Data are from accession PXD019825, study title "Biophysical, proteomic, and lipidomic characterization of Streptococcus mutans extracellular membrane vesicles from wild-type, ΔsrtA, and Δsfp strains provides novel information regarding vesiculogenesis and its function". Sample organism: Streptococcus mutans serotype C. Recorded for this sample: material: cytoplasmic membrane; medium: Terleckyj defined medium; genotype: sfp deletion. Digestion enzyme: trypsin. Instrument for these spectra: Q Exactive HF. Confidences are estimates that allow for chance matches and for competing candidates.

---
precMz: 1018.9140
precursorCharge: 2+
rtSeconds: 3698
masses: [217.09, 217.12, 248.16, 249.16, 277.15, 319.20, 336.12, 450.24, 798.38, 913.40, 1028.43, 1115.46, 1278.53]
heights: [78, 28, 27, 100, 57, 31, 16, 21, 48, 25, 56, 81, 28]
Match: LYYGDM(ox)YSDDGQYMATK [secure]
Formula: C89H125N19O32S2; Calculated monoisotopic mass: 2035.8179 Da; Precursor mass error: -2.2 ppm; Bond coverage: 9 of 16; Protein: Glucosyltransferase-S (gtfD, P49331); Organism: Streptococcus mutans; Measured neutral mass: 2035.813 Da; Residues the ladder does not order: L1-Y2, Y3-M6, G11-Y13, T16-K17
Assigned peaks:
249.16: a(2)
1115.46: y(10)
277.15: b(2)
1028.43: y(9)
798.38: y(7)
319.20: y(3)
1278.53: y(11)
248.16: y(2)
913.40: y(8)
450.24: y(4)